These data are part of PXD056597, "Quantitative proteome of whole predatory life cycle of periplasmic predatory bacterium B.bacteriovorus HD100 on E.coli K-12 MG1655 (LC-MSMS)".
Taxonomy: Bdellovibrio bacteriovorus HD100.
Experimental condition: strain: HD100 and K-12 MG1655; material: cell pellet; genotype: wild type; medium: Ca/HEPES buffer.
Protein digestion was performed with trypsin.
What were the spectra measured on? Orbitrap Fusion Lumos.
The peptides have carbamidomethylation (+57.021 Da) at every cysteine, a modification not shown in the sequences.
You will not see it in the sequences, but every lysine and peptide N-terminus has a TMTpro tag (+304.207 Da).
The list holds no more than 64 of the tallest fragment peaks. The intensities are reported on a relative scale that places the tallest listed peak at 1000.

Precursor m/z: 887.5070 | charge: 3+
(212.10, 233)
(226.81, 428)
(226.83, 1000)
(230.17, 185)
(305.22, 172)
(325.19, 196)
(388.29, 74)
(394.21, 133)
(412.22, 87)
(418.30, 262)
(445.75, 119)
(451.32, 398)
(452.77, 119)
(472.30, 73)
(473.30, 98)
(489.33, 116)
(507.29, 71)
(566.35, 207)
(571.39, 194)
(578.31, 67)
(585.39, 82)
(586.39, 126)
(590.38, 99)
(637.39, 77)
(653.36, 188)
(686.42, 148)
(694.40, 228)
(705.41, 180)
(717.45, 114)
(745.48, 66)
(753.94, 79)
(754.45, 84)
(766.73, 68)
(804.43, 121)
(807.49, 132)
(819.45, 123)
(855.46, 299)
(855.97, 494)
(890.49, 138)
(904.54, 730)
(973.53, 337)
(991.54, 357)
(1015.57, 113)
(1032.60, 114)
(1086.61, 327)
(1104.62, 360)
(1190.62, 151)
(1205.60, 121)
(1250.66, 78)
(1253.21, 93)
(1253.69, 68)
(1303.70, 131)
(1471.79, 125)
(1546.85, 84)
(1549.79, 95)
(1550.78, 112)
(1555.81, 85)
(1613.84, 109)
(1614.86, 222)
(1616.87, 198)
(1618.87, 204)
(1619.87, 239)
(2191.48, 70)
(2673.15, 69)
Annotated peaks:
y6	904.54
y1	451.32
b8	1104.62
b7	991.54
b7-H2O	973.53
b1	418.30
y4	694.40
y2	566.35
internal IPN	325.19
internal PNLSLQ	653.36
b4	705.41
tag ion	305.22
b6	890.49
y5	807.49
b5	819.45
y6 2+	452.77
b2	489.33
y7	1032.60
y7-NH3	1015.57
b3	590.38
internal PNLS	412.22
y3	637.39
Match: IATDNATIPNLSLQPLGADK
Conf.: 0.99
PTMs: only the fixed ones
Monoisotopic mass: 2659.5042 Da
Precursor mass error: -1.9 ppm
Backbone bonds with an ion: 15 of 19
Protein: Cytochrome c domain-containing protein (Bd1159, Q6MNS8)
Residues: 226-245
Organism: Bdellovibrio bacteriovorus
Neutral mass: 2659.499 Da